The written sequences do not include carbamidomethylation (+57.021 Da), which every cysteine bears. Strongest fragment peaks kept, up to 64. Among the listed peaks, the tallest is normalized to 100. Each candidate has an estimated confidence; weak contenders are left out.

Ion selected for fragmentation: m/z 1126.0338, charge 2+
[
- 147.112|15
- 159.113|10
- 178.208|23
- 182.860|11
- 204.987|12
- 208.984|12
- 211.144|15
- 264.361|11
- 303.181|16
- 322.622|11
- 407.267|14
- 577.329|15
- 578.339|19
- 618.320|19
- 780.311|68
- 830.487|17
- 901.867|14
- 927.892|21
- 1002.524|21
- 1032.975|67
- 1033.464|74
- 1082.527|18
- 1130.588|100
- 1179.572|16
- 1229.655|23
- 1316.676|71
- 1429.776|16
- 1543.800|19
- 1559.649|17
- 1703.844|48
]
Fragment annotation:
303.181 → y2 +QR
618.320 → y5 +SVE
830.487 → y7 +VL
1002.524 → y9 +GD
1130.588 → y10 +Q
1229.655 → y11 +V
1316.676 → y12 +S
1429.776 → y13 +L
1543.800 → y14 +N
1703.844 → y15 +C
Proposed sequence: YAANQCNLSVQGDVLSVEQR (prob. 0.90)
Chemical formula: C93H151N29O34S | Monoisotopic mass: 2250.0699 Da | Cleavages seen: 10 of 19 | Source protein: E3 UFM1-protein ligase 1 homolog (LOC113497894, A0A7E5VYR9) | Location: 583-602 | Species: Trichoplusia ni | Observed mass: 2250.053 Da

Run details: Species listed for the study: Spodoptera frugiperda and Trichoplusia ni. Sample details: strain: High Five; material: cells; extract: tryptic peptides, high pH reversed-phase prefractionated; method: MaxQuant Andromeda peak list, HCD FTMS. Enzyme used for proteolysis: trypsin. Processing: isotope clusters collapsed and converted to charge 1; other peaks left as measured.